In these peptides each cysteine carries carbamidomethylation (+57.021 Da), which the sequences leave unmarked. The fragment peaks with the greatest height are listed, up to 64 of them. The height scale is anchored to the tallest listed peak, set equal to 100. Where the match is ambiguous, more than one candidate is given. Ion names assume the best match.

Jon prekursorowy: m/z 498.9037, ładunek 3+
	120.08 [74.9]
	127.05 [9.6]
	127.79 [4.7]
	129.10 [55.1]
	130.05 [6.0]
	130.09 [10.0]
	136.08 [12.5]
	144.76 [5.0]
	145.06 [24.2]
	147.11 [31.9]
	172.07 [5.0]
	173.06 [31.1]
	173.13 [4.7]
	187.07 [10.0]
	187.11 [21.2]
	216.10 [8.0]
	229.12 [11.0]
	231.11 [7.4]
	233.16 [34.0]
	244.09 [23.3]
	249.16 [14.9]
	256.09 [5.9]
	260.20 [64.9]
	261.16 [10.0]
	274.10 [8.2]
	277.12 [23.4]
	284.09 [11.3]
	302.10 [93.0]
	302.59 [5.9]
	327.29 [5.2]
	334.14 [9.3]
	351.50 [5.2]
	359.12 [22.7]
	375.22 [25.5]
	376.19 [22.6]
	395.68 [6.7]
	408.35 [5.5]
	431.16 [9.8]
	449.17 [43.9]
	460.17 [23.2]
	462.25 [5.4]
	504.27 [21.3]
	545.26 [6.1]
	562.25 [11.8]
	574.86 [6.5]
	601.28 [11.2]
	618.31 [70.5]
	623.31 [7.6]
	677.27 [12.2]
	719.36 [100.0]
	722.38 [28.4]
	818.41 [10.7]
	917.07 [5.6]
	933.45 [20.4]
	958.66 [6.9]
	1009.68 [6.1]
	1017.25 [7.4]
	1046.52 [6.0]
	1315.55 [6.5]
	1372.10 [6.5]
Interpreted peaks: y1 +K 147.11; y2 +L 260.20; y3 +D 375.22; y4 +E 504.27; y5 +N 618.31; y6 +T 719.36; y8 +DV 933.45; b2 +N(deam)G 173.06; b3 +E 302.10; b4 +F 449.17; b5 +I 562.25; b6 +D 677.27; y1-H2O 129.10; y1-NH3 130.09; y5-NH3 601.28; b3-H2O 284.09; b4-H2O 431.16; a2 145.06; a3 274.10; internal-GE 187.07; internal-TN 216.10; internal-ID 229.12; internal-FI-CO 233.16; internal-NE 244.09; internal-FI 261.16; internal-EF 277.12; internal-GEF 334.14; internal-NED 359.12; internal-FID 376.19; internal-TNED 460.17; immonium F 120.08
Best candidate: N(deam)GEFIDVTNEDLK (0.98)
Elemental formula: C64H99N15O26
Theoretical neutral mass: 1493.6886 Da
Intensity explained: 80%
Protein match: Alkyl hydroperoxide reductase C (ahpC, P80239)
Species: Bacillus subtilis
Observed mass: 1493.689 Da
Order not fixed by the main ion series: N1-G2

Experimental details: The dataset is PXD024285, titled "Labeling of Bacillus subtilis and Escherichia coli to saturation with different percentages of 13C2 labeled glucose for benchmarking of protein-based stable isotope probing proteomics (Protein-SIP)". The study's record names Escherichia coli and Bacillus subtilis subsp. subtilis 6051-HGW. Sample conditions: strain: ATCC 6051; material: cells; medium: Bacillus minimal medium with glucose; treatment: glucose-2-13C labeling; dose: 0% 13C2 glucose (natural abundance). The proteins had been digested by trypsin. The instrument in this experiment was Q Exactive Plus; ions were fragmented by HCD.